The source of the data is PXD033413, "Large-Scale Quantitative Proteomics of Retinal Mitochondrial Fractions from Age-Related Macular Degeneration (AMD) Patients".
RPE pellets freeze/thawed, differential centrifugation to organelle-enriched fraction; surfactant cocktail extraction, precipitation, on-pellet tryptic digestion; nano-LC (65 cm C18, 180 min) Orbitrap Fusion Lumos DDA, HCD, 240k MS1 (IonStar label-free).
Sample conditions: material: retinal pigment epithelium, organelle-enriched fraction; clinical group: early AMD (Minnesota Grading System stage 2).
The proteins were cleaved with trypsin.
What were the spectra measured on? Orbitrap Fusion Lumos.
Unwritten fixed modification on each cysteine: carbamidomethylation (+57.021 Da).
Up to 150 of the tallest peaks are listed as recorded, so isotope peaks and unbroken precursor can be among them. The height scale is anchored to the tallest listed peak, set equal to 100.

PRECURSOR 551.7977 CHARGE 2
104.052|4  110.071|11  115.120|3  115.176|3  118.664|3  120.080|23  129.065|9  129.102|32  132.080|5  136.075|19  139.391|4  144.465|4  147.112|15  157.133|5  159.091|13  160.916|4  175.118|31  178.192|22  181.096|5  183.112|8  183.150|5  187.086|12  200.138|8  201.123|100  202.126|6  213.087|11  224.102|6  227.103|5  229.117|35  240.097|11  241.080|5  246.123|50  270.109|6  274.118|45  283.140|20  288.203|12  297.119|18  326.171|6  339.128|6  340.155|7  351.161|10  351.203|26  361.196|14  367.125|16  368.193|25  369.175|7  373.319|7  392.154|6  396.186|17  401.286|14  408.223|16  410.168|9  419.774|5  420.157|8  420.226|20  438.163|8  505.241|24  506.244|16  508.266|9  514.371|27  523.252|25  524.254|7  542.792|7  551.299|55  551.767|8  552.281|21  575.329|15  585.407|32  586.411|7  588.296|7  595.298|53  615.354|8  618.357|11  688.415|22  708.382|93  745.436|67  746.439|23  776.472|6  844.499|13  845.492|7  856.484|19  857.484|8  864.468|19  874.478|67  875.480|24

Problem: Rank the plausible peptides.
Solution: DLECALLLR
Probability: 99%

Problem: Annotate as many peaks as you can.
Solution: a2+ = 201.123, y6+ = 745.436, y7+ = 874.478, b2+ = 229.117, y5+ = 585.407, y1+ = 175.118, y4+ = 514.371, y7+ 13C = 875.480, y6+ 13C = 746.439, y3+ = 401.286, y2+ = 288.203, parent-H2O++ = 542.792, y5+ 13C = 586.411, a2+ 13C = 202.126

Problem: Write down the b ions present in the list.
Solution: b2.

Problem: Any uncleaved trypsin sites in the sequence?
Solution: The peptide contains none.

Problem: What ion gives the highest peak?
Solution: For m/z 201.123, the assignment is a2+: the first 2 residues (DL), charge 1+, minus CO.

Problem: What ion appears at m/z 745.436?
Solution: m/z 745.436 is assigned as y6+, that is, the last 6 residues (CALLLR), charge 1+.